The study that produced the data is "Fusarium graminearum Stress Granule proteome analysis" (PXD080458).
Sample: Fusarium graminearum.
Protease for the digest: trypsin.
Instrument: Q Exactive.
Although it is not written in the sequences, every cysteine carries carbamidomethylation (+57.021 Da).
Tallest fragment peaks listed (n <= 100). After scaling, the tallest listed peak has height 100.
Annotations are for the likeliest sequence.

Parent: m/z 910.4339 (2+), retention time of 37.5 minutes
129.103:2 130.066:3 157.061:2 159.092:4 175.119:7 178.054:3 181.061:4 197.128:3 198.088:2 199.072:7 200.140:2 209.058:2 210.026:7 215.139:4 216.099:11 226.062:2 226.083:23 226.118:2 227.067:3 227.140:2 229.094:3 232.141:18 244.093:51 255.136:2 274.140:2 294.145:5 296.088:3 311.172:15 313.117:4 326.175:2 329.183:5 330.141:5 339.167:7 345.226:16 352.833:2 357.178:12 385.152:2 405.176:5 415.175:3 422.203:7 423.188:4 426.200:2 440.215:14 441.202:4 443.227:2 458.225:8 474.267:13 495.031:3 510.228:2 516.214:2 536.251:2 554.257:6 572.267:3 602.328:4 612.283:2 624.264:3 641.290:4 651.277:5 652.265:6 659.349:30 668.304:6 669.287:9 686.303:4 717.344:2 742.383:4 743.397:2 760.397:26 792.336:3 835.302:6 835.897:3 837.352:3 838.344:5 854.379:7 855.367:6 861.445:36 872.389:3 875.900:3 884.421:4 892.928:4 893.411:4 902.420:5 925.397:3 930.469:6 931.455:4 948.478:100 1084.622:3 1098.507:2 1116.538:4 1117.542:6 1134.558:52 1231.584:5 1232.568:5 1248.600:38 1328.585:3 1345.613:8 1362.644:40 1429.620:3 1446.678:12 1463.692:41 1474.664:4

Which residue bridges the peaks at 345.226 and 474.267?
That is a gap of 129.041, so it matches glutamate (E) (residue mass 129.043).

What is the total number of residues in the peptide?
16 residues.

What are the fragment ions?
{"y9+": 948.48, "y10+": 1134.56, "b2+": 244.09, "y13+": 1463.69, "y12+": 1362.64, "y11+": 1248.60, "y8+": 861.45, "y6+": 659.35, "y7+": 760.40, "b2-H2O+": 226.08, "y2+": 232.14, "y3+": 345.23, "b4-H2O+": 440.22, "y4+": 474.27, "b3+": 357.18, "y13-NH3+": 1446.68, "a2+": 216.10, "b6-NH3+": 669.29, "b4+": 458.23, "y12-NH3+": 1345.61, "b3-H2O+": 339.17, "b7-H2O+": 854.38, "y1+": 175.12, "b7-NH3+": 855.37, "b6-H2O+": 668.30, "y9-H2O+": 930.47, "b5-H2O+": 554.26, "internal TNN": 330.14, "y11-NH3+": 1231.58, "a3+": 329.18, "b4-NH3+": 441.20, "y5+": 602.33, "internal IT": 215.14, "y9-NH3+": 931.46, "y7-H2O+": 742.38, "immonium W": 159.09, "y10-H2O+": 1116.54, "b7+": 872.39, "b5+": 572.27, "b2-NH3+": 227.07, "b12-H2O+": 1328.59, "internal NN": 229.09, "internal NNW": 415.18, "internal IT-H2O": 197.13, "internal NITN": 443.23}

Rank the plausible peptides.
ENITNNWSTTGQELGR, 99%

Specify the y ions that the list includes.
y1, y2, y3, y4, y5, y6, y7, y8, y9, y10, y11, y12 and y13.